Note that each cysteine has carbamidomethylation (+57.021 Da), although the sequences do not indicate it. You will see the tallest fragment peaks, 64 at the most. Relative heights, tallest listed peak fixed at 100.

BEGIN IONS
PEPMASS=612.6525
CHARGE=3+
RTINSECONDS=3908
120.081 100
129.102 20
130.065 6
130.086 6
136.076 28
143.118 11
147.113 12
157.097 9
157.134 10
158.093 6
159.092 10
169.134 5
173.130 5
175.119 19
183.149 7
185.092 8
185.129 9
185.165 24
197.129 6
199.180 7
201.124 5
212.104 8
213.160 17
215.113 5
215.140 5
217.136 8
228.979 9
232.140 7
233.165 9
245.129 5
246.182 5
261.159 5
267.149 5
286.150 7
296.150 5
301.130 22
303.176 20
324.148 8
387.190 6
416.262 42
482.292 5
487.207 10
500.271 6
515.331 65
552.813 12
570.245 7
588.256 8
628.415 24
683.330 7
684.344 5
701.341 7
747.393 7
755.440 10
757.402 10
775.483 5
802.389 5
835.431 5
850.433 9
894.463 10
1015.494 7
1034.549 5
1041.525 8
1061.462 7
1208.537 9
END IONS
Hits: {"YHWTITSN(deam)GFIVIAGR": "95%"}
PTMs: deamidation on N8
Formula: C86H126N22O23
Error: -0.5 ppm
Backbone bonds with an ion: 12 of 15
Measured neutral mass: 1834.936 Da
Assigned peaks: 120.08 = imm F | 136.08 = imm Y | 157.13 = int(IA-CO) | 158.09 = y1-NH3 | 159.09 = imm W | 175.12 = y1 | 185.13 = int(IA) | 185.17 = int(IV-CO) | 197.13 = int(TI-H2O) | 213.16 = int(IV) | 215.11 = y2-NH3 | 215.14 = int(TI) | 232.14 = y2 | 233.17 = int(FI-CO) | 261.16 = int(FI) | 286.15 = y3-NH3 | 296.15 = int(HW-CO) | 301.13 = b2 | 303.18 = y3 | 324.15 = int(HW) | 416.26 = y4 | 487.21 = b3 | 515.33 = y5 | 570.25 = b4-H2O | 588.26 = b4 | 628.42 = y6 | 683.33 = b5-H2O | 701.34 = b5 | 775.48 = y7 | 802.39 = b6 | 1061.46 = b9 | 1208.54 = b10

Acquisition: Conditions of this sample: organism: Metallosphaera javensis; material: whole cells; treatment: none (host monoculture). The proteins underwent trypsin digestion. The fragmentation method was HCD, and the measurements were made on Orbitrap Exploris 480.